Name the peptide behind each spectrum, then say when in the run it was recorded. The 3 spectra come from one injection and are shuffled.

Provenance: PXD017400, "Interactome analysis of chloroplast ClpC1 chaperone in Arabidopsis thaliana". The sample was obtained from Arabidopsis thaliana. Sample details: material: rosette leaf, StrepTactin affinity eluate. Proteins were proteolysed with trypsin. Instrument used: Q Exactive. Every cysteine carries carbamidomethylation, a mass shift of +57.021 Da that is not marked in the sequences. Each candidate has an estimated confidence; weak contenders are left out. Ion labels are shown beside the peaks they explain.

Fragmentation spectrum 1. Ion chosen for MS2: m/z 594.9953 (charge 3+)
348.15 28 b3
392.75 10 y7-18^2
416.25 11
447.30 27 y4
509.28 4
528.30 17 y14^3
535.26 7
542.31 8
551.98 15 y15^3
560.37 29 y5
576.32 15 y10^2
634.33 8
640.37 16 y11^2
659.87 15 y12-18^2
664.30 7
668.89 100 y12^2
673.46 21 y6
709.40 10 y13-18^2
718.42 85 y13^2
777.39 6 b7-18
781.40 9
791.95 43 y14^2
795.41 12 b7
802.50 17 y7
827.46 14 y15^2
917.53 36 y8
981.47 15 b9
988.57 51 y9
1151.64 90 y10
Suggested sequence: [Acetyl]-SAFVGKYADELIKTAK
Confidence: 0.99
Recorded at 37.6 min

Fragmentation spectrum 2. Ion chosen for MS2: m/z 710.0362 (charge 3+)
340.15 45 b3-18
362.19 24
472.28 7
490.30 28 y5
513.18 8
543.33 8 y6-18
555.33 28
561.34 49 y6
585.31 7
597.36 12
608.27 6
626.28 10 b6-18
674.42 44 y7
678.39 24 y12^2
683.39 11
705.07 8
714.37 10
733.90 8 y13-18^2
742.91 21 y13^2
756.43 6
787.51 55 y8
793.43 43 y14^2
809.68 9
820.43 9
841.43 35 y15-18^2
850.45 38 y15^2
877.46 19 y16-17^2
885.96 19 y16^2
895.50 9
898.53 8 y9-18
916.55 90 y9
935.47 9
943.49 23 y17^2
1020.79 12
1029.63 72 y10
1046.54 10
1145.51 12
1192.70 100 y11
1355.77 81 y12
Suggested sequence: ELDANTEYYIELLAKGTGK
Confidence: 0.99
Recorded at 39.8 min

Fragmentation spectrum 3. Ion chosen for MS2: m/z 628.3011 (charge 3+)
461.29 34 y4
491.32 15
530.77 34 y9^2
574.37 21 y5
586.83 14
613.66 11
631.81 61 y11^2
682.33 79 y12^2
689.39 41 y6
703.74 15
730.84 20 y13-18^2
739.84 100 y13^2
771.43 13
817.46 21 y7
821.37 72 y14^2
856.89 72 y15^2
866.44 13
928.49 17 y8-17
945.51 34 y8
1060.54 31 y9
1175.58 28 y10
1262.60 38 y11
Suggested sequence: GLAYDTSDDQQDITRGK
Confidence: 0.99
Recorded at 21.4 min